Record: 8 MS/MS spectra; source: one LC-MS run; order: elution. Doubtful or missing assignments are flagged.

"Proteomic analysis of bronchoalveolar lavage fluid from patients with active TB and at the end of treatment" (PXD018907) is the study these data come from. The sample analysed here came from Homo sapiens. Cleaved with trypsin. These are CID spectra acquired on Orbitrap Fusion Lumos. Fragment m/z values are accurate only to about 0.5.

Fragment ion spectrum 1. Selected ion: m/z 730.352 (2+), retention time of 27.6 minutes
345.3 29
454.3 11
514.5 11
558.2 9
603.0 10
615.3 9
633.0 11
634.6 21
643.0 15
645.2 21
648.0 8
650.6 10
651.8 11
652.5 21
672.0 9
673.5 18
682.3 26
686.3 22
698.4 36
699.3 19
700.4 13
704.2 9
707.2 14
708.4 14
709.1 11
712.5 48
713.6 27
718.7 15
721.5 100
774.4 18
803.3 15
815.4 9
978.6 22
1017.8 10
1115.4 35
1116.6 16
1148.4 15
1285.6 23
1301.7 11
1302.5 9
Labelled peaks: 615.3 -> y(5), 686.3 -> y(6) +A, 815.4 -> y(7) +E, 978.6 -> y(8) +Y, 1115.4 -> y(9) +H, 558.2 -> y(9)^2, 345.3 -> b(1) +[TMT6plex]-D, 645.2 -> b(3) +HY, 774.4 -> b(4) +E, 1148.4 -> b(8), 1285.6 -> b(9) +H, 454.3 -> a(2), 721.5 -> precursor-H2O^2, 1116.6 -> y(9) M+1
Suggested sequence: [TMT6plex]-DHYEATAMHR (high, 99%)

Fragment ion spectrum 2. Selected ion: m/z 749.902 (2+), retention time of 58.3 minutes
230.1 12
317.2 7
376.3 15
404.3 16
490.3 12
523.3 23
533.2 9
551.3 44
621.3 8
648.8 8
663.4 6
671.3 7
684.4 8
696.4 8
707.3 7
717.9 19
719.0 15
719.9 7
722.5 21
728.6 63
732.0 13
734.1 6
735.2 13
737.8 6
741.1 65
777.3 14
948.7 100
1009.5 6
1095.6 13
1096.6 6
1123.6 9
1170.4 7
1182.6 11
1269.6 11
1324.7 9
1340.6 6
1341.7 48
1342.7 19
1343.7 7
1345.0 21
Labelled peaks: 490.3 -> y(2) +NK[TMT6plex], 621.3 -> y(3) +M, 722.5 -> y(4) +T, 948.7 -> y(6) +PE, 1095.6 -> y(7) +F, 1182.6 -> y(8) +S, 317.2 -> b(1) +[TMT6plex]-S, 404.3 -> b(2) +S, 551.3 -> b(3) +F, 777.3 -> b(5) +PE, 1009.5 -> b(7) +TM, 1123.6 -> b(8) +N, 533.2 -> b(3)-H2O, 523.3 -> a(3), 376.3 -> y(1) or a(2), 741.1 -> precursor-H2O^2, 1096.6 -> y(7) M+1
Suggested sequence: [TMT6plex]-SSFPETMNK[TMT6plex] (high, 99%)

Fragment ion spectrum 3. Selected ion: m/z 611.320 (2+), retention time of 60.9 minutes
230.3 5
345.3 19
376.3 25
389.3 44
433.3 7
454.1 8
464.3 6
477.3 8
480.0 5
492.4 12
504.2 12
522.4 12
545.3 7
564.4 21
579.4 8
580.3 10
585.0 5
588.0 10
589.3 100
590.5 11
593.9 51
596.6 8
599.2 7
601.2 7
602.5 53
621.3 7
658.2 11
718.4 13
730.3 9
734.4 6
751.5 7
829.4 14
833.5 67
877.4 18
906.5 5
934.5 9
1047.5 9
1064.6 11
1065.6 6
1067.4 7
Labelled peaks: 389.3 -> y(3) +TLR, 504.2 -> y(4) +D, 730.3 -> y(6) +PE, 877.4 -> y(7) +F, 345.3 -> b(1) +[TMT6plex]-D, 492.4 -> b(2) +F, 589.3 -> b(3) +P, 718.4 -> b(4) +E, 833.5 -> b(5) +D, 934.5 -> b(6) +T, 1047.5 -> b(7) +L, 464.3 -> a(2), 906.5 -> a(6), 602.5 -> precursor-H2O^2, 590.5 -> b(3) M+1
Suggested sequence: [TMT6plex]-DFPEDTLR (high, 99%)

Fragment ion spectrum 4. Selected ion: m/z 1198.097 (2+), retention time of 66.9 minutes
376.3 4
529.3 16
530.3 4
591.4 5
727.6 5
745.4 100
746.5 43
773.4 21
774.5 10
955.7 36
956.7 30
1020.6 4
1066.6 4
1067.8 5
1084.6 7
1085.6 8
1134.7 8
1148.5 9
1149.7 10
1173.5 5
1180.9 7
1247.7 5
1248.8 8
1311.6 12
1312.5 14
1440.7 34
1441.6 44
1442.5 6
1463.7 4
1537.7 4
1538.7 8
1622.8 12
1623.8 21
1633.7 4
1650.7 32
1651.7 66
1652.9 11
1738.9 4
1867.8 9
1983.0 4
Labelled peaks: 376.3 -> y(1) +K[TMT6plex], 591.4 -> y(3) +SQ, 745.4 -> y(5) +PG, 955.7 -> y(7) +PI, 1084.6 -> y(8) +E, 1247.7 -> y(9) +Y, 1622.8 -> y(12) +C[Carbamidomethyl]SQ, 529.3 -> b(3) +[TMT6plex]-AID, 773.4 -> b(5) +ED, 1020.6 -> b(7) +C[Carbamidomethyl]S, 1148.5 -> b(8) +Q, 1311.6 -> b(9) +Y, 1440.7 -> b(10) +E, 1537.7 -> b(11) +P, 1650.7 -> b(12) +I, 727.6 -> y(5)-H2O, 1066.6 -> y(8)-H2O, 1633.7 -> b(12)-NH3, 530.3 -> b(3) M+1, 746.5 -> y(5) M+1, 774.5 -> b(5) M+1
Suggested sequence: [TMT6plex]-AIDEDC[Carbamidomethyl]SQYEPIPGSQK[TMT6plex] (high, 99%)

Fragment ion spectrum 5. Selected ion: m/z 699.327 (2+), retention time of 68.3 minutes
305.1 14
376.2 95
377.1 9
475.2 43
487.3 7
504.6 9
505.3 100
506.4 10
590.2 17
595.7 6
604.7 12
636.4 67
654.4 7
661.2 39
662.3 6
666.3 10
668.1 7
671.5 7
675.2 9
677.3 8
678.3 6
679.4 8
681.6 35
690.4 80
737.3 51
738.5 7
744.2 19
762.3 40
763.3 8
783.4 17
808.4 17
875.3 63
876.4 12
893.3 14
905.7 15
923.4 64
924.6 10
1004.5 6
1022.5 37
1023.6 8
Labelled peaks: 505.3 -> y(2) +EK[TMT6plex], 636.4 -> y(3) +M, 737.3 -> y(4) +T, 808.4 -> y(5) +A, 923.4 -> y(6) +D, 1022.5 -> y(7) +V, 604.7 -> y(9)^2 +DA, 305.1 -> b(2) +[Acetyl]-M[Oxidation]D, 475.2 -> b(4) +AV, 590.2 -> b(5) +D, 661.2 -> b(6) +A, 762.3 -> b(7) +T, 893.3 -> b(8) +M, 487.3 -> y(2)-H2O, 744.2 -> b(7)-H2O, 875.3 -> b(8)-H2O, 376.2 -> y(1) or b(3), 690.4 -> precursor-H2O^2, 506.4 -> y(2) M+1, 662.3 -> b(6) M+1, 738.5 -> y(4) M+1, 763.3 -> b(7) M+1, 876.4 -> b(8)-H2O M+1, 924.6 -> y(6) M+1, 1023.6 -> y(7) M+1
Suggested sequence: [Acetyl]-M[Oxidation]DAVDATMEK[TMT6plex] (high, 99%)

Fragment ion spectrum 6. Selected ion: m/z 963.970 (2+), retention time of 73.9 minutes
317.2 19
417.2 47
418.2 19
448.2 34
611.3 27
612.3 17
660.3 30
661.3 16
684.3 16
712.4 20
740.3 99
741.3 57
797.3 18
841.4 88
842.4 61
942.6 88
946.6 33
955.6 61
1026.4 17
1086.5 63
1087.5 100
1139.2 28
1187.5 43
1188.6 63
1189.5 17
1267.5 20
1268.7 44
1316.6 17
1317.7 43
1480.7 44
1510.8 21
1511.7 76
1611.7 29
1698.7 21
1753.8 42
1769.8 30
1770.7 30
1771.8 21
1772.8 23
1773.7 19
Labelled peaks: 417.2 -> y(3) +LER, 660.3 -> y(5) +QD, 1086.5 -> y(9), 1187.5 -> y(10) +T, 1316.6 -> y(11) +E, 317.2 -> b(1) +[TMT6plex]-S, 448.2 -> b(2) +M, 611.3 -> b(3) +Y, 740.3 -> b(4) +E, 841.4 -> b(5) +T, 1267.5 -> b(9), 1510.8 -> b(11) +QD, 712.4 -> a(4), 797.3 -> y(13)-H2O^2 or y(13)-NH3^2, 661.3 -> y(5) M+1, 741.3 -> b(4) M+1, 842.4 -> b(5) M+1
Suggested sequence: [TMT6plex]-SMYETPSLEQDLER (high, 99%)

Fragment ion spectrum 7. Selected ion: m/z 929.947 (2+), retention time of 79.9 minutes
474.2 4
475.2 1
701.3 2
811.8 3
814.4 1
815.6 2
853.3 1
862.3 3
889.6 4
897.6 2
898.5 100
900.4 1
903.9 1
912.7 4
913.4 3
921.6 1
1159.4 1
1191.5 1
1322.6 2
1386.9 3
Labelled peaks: 474.2 -> b(2) +[TMT6plex]-ED, 701.3 -> b(5) +AGV, 814.4 -> b(6) +I, 475.2 -> b(2) M+1
Suggested sequence: [TMT6plex]-EDAGVIC[Carbamidomethyl]SEFM[Oxidation]SLR (low, 60%)

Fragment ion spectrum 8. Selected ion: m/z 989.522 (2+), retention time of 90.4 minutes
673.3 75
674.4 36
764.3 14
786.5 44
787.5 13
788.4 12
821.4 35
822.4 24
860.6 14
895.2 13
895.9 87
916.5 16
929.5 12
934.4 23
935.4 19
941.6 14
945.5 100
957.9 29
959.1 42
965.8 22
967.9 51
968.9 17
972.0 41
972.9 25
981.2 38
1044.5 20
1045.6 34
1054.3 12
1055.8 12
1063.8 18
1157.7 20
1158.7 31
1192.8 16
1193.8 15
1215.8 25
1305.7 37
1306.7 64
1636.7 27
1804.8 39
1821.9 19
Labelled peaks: 764.3 -> y(6), 821.4 -> y(7) +G, 934.4 -> y(8) +L, 1192.8 -> y(10) +EE, 1305.7 -> y(11) +I, 673.3 -> b(4), 786.5 -> b(5) +I, 1044.5 -> b(7) +EE, 1157.7 -> b(8) +L, 916.5 -> y(8)-H2O, 674.4 -> b(4) M+1, 787.5 -> b(5) M+1, 822.4 -> y(7) M+1, 1193.8 -> y(10) M+1
Suggested sequence: [TMT6plex]-LTNDIEELGPYTLDR (fairly high, 90%)